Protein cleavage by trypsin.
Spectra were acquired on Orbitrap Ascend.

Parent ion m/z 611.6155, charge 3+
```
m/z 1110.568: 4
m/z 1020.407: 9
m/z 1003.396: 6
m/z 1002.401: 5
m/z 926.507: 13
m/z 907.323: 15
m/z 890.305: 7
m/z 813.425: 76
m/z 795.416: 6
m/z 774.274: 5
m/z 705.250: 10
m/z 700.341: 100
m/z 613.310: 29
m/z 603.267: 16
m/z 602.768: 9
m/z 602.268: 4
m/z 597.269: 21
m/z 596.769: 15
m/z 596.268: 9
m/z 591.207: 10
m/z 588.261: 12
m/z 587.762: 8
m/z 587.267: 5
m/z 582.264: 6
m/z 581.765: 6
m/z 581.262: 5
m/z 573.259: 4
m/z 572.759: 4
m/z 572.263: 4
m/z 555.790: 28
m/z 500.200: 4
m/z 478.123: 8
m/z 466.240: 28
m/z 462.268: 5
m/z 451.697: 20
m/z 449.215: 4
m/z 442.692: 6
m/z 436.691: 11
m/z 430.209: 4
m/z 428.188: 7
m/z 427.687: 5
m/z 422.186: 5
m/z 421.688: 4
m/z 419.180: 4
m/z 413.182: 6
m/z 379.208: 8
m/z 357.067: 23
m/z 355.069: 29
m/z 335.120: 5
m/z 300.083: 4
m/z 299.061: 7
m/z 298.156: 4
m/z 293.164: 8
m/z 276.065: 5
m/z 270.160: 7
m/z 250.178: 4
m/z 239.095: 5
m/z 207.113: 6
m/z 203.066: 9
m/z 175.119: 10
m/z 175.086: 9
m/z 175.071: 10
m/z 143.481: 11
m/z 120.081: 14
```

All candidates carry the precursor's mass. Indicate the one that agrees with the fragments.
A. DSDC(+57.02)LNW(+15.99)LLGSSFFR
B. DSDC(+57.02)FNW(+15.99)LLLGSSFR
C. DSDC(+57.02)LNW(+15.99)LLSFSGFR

DSDC(+57.02)LNW(+15.99)LLSFSGFR (C). b and y ions matched in the spectrum: 10 for A, 3 for B and 13 for C.

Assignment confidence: 0.90
Fragment ions: immonium F (120.081), a2 (175.071), y1 (175.119), b2 (203.066), int(DC(+57.02)) (276.065), y5-H2O(2+) (298.156), b3-H2O (300.083), y3 (379.208), int(LNW(+15.99)) (430.209), y4-NH3 (449.215), y4 (466.240), b4 (478.123), y9-H2O(2+) (555.790), b5 (591.207), y5 (613.310), y6 (700.341), b6 (705.250), y7-H2O (795.416), y7 (813.425), b7-NH3 (890.305), b7 (907.323), y8 (926.507), b8-H2O (1002.401), b8-H2O 13C (1003.396), b8 (1020.407), y9-H2O (1110.568)